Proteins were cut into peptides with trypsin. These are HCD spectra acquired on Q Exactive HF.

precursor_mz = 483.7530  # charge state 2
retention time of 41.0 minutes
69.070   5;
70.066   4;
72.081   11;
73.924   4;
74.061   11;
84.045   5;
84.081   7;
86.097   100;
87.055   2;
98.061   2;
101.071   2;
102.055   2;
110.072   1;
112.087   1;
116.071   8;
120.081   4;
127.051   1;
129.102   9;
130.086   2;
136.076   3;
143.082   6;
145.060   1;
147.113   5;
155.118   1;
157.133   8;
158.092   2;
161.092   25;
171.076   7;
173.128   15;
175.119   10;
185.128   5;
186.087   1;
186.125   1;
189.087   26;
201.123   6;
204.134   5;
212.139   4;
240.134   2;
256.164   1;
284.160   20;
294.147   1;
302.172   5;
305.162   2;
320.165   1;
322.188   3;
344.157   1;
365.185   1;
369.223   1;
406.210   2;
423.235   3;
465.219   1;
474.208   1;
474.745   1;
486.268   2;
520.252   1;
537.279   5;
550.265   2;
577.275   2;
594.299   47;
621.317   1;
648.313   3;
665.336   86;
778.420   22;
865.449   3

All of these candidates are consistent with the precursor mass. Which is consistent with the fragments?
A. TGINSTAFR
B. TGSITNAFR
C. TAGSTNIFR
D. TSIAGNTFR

Answer: D

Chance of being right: 99%
Matched peaks: 74.061 [a1], 86.097 [imm. L/I], 87.055 [imm. N], 112.087 [imm. R-NH3], 120.081 [imm. F], 157.133 [internal IA-CO], 158.092 [y1-NH3], 161.092 [a2], 171.076 [b2-H2O], 173.128 [internal SI-CO], 175.119 [y1], 185.128 [internal IA], 189.087 [b2], 201.123 [internal SI], 284.160 [b3-H2O], 302.172 [b3], 305.162 [y2-NH3], 322.188 [y2], 344.157 [internal AGNT], 406.210 [y3-NH3], 423.235 [y3], 474.745 [p-H2O++], 520.252 [y4-NH3], 537.279 [y4], 577.275 [y5-NH3], 594.299 [y5], 648.313 [y6-NH3], 665.336 [y6], 778.420 [y7], 865.449 [y8]